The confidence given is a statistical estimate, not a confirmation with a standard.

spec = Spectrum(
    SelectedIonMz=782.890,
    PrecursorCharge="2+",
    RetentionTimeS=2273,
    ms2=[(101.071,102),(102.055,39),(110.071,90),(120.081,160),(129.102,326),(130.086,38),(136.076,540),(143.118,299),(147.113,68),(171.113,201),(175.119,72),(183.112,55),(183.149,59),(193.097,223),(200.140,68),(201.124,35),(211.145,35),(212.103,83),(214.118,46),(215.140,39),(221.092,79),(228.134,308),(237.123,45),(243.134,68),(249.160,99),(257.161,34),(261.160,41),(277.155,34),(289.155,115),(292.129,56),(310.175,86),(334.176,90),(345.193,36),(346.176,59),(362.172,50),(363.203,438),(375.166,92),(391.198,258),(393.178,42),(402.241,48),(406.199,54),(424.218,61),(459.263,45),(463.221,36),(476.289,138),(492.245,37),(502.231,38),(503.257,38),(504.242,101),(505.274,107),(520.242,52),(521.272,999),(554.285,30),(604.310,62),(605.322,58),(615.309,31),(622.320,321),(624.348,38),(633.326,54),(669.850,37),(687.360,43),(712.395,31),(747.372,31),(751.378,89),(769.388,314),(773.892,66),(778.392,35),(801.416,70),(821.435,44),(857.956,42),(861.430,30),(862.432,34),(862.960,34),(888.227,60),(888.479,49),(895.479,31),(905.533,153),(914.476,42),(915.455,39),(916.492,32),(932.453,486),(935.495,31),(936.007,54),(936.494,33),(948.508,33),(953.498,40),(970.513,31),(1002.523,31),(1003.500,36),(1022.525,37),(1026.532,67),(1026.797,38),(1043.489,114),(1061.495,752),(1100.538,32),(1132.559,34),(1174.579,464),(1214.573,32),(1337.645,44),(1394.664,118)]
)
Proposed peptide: GLGYIEYFTPNYK
Confidence in the match: 0.99
Mods: none | Elemental formula: C76H105N15O21 | Theoretical neutral mass: 1563.7609 Da | Bond coverage: 11 of 12 | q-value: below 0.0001 | Source protein: Putative lipoprotein (Amuc_2001, B2UP41) | Protein's organism: Akkermansia muciniphila | Precursor neutral mass: 1563.765 Da | Order not shown by the fragments: G1-L2
Ions assigned:
y(1) 147.11
y(2) 310.18
y(3) 424.22
y(4) 521.27
y(5) 622.32
y(6) 769.39
y(7) 932.45
y(8) 1061.50
y(9) 1174.58
y(10) 1337.65
y(11) 1394.66
b(2) 171.11
b(3) 228.13
b(4) 391.20
b(6) 633.33
y(1)-H2O 129.10
y(1)-NH3 130.09
y(4)-NH3 504.24
y(5)-H2O 604.31
y(6)-H2O 751.38
y(8)-H2O 1043.49
b(6)-H2O 615.31
a(2) 143.12
a(3) 200.14
a(4) 363.20
internal GY-CO 193.10
internal PN 212.10
internal IE-CO 215.14
internal GY 221.09
internal IE 243.13
internal YI-CO 249.16
internal YI 277.16
internal LGY 334.18
internal FTP 346.18
internal PNY 375.17
internal YIE 406.20
internal GYIE 463.22
E immonium 102.06
F immonium 120.08
Y immonium 136.08

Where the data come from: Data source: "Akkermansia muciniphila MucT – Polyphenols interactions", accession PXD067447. The sample material stems from Akkermansia muciniphila ATCC BAA-835. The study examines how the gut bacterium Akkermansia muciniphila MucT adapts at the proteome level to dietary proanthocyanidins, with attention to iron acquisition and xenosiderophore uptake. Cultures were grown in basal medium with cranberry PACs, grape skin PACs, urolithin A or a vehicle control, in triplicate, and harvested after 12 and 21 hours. Sample conditions: strain: MucT (ATCC BAA-835); material: cells; medium: basal medium; treatment: vehicle control; time: 21 h. Digestion was done with trypsin. Data were collected with HCD fragmentation on Orbitrap Exploris 480.